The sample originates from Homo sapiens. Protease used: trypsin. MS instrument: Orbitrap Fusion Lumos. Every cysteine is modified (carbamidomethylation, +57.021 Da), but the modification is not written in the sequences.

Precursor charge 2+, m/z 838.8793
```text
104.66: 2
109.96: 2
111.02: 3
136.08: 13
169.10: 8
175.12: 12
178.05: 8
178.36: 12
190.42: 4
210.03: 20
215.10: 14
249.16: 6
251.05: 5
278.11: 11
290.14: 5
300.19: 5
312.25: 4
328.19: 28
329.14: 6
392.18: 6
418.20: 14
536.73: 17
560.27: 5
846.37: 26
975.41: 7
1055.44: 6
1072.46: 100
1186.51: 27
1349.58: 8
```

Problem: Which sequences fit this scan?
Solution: VDLYNPEGQQDQDR (99%)

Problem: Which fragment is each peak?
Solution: 175.12 y_1; 290.14 y_2; 418.20 y_3; 846.37 y_7; 975.41 y_8; 1072.46 y_9; 536.73 y_9++; 1186.51 y_10; 1349.58 y_11; 215.10 b_2; 328.19 b_3; 1055.44 y_9-NH3; 300.19 a_3; 278.11 internal YN; 136.08 imm. Y